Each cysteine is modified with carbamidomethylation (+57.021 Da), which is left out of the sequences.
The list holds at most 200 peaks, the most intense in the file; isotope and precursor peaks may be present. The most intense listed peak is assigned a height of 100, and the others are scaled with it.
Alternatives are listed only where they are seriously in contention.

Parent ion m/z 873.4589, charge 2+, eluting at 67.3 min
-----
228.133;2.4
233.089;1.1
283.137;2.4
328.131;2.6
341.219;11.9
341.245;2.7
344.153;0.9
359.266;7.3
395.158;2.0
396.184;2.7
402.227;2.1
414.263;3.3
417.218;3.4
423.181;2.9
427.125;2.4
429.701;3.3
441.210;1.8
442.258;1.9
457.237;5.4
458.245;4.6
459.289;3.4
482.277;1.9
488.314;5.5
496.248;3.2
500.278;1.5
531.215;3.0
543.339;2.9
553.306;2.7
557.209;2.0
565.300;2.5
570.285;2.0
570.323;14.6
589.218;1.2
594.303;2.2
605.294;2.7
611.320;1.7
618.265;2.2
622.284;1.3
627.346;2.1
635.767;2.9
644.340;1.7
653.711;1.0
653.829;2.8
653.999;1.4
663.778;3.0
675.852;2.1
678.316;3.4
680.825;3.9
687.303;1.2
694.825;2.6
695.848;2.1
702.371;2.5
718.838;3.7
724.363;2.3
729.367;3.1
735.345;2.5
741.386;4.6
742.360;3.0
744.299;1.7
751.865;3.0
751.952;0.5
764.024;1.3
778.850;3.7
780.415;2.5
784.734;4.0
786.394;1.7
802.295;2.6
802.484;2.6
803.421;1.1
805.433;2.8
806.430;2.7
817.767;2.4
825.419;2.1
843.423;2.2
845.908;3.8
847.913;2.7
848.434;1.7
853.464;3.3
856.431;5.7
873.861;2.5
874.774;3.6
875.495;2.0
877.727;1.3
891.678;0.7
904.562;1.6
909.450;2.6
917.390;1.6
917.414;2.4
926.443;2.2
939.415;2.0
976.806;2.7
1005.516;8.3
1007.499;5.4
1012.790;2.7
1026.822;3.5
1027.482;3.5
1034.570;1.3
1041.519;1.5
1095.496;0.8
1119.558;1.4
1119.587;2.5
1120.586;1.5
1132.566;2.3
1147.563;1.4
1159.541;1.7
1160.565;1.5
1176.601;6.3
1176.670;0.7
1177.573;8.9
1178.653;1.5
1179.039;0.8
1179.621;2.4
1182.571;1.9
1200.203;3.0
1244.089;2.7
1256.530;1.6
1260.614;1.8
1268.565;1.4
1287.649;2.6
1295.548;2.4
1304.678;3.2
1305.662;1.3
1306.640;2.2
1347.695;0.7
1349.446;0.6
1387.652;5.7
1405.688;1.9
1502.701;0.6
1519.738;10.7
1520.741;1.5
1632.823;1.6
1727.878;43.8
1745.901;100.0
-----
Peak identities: 1745.901 is p, 570.323 is b5, 341.219 is b3, 1519.738 is y14, 1005.516 is y9, 359.266 is y3, 1176.601 is y11, 1387.652 is b13, 488.314 is y4, 741.386 is b7, 751.865 is y14-17^2, 553.306 is b5-17, 694.825 is y13-17^2, 724.363 is b7-17, 926.443 is b9-17, 825.419 is b8-17, 627.346 is b6, 442.258 is b4, 1405.688 is y13, 786.394 is y7-17, 1159.541 is y11-17, 1632.823 is y15, 1520.741 is y14 M+1, 1119.558 is y10, 803.421 is y7, 1502.701 is y14-17
Peptide: ILNTQGNTTSNNEVLK (0.99)
Molecular formula: C72H124N22O28
Calculated monoisotopic mass: 1744.8955 Da
Mass error: +4.4 ppm
Explained intensity: 41%
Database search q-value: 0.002
Residues the ladder does not order: S10-N12, V14-K16

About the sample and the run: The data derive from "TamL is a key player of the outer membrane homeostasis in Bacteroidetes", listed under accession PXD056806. The sample was obtained from Flavobacterium johnsoniae. Experimental condition: medium: CYE medium. Protease for the digest: trypsin. Spectra were acquired on timsTOF Pro.